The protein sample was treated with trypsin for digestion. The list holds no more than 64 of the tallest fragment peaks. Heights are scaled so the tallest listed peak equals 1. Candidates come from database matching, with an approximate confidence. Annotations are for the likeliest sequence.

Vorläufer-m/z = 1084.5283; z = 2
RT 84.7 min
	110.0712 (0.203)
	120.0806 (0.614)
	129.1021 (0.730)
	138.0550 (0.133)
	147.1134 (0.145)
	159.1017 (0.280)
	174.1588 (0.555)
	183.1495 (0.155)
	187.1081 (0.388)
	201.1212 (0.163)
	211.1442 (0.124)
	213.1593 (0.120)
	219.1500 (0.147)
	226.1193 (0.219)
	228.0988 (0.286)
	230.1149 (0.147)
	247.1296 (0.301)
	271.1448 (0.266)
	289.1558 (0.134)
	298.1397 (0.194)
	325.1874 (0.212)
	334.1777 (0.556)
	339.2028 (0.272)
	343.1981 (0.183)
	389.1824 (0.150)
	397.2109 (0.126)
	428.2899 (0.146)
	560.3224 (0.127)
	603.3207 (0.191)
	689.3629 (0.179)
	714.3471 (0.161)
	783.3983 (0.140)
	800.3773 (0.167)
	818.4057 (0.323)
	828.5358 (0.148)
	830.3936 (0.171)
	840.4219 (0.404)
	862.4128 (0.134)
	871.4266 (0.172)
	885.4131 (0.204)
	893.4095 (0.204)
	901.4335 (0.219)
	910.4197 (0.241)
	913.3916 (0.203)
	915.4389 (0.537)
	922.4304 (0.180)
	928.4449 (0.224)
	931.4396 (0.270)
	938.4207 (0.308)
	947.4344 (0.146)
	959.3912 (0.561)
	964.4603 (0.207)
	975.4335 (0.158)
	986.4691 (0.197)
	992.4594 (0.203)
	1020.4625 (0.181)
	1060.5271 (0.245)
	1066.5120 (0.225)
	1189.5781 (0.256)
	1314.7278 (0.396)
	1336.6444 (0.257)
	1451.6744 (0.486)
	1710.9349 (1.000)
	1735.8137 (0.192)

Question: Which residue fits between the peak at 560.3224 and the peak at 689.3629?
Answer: The residue mass of glutamate (E) is 129.0426, which matches the gap of 129.0405.

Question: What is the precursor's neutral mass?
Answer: That works out to 2167.042 Da: (m/z − 1.00728) × 2.

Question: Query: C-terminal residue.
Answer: Lysine, symbol K.

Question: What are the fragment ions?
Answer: 147.1134 = y1, 560.3224 = y4, 689.3629 = y5, 818.4057 = y6, 1060.5271 = y8, 1189.5781 = y9, 1336.6444 = y10, 1451.6744 = y11, 1735.8137 = y14, 187.1081 = b2, 334.1777 = b3, 129.1021 = y1-H2O, 120.0806 = Imm-F

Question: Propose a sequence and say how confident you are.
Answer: SVFVGNLDFEEIEENLWK [99%]
Probably co-isolated: VGVSIPEAVEEIDIGGVTLLR [z=2] - 343.1981 = b4, 828.5358 = y8, 1314.7278 = y12, 1710.9349 = y16